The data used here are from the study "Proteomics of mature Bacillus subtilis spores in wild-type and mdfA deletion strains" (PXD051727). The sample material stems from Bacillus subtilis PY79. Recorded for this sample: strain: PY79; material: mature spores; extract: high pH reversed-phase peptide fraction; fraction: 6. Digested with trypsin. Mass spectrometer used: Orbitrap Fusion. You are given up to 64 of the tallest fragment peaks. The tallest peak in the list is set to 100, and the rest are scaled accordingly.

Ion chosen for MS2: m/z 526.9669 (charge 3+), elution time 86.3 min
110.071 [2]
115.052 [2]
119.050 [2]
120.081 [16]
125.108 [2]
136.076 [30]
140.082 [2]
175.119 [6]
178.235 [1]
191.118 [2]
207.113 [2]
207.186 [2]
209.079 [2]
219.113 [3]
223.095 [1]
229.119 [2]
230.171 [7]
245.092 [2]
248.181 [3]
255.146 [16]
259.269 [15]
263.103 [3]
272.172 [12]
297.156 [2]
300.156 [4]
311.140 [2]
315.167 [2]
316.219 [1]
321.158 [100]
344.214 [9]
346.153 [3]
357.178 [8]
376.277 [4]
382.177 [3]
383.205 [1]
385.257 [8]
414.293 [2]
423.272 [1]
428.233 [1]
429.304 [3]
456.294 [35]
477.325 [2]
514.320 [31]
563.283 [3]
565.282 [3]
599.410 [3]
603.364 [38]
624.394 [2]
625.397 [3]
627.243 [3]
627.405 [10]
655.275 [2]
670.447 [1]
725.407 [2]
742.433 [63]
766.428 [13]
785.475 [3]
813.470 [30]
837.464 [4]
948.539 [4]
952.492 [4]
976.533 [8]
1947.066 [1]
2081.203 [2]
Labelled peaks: 175.119 (y1 +R), 272.172 (y2 +P), 385.257 (y3 +I), 456.294 (y4 +A), 603.364 (y5 +F), 766.428 (y6 +Y), 837.464 (y7 +A), 952.492 (y8 +D), 344.214 (b1 +[TMT6plex]-N), 514.320 (b3 +LG), 627.405 (b4 +L), 742.433 (b5 +D), 813.470 (b6 +A), 976.533 (b7 +Y), 255.146 (y2-NH3), 725.407 (b5-NH3), 316.219 (a1), 429.304 (a2), 599.410 (a4), 785.475 (a6), 948.539 (a7), 191.118 (internal FA-CO), 219.113 (internal FA), 229.119 (internal LD), 300.156 (internal LDA), 311.140 (internal YF), 357.178 (internal GLDA), 382.177 (internal AYF), 120.081 (Imm-F), 136.076 (Imm-Y), 230.171 (intact tag)
Leading candidate: [TMT6plex]-NLGLDAYFAIPR
Chance of being right: 99%
PTMs: a TMT 6/10/11-plex tag on the N-terminus | Explained intensity: 68% | Protein match: Octanoyltransferase LipM (lipM, P54511) | Species: Bacillus subtilis